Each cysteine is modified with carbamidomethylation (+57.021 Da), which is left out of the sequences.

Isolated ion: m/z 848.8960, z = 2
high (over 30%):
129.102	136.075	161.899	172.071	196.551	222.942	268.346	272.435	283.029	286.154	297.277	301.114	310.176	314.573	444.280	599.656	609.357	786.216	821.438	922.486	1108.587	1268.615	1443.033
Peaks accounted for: y2 +YK (310.176) | y5 +VTV (609.357) | y7 +PD (821.438) | y8 +T (922.486) | y10 +SV (1108.587) | y11 +C (1268.615) | b2 +NG (172.071) | b3 +E (301.114) | y1-H2O (129.102) | imm. Y (136.075)
Shortlist:
1) NGEQCSVTPDVTVYK (confidence 0.99)
Calculated mass: 1695.7774 Da
Error: +0.0 ppm
Explained intensity: 54%
Bonds covered: 8 of 14
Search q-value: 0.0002
Precursor neutral mass: 1695.777 Da
Residues whose order the peaks leave open: N1-G2, S6-V7, P9-D10, V11-V13, Y14-K15

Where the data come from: The sample was prepared from Sparus aurata. The sample was digested using trypsin. The measurements were made on Q Exactive.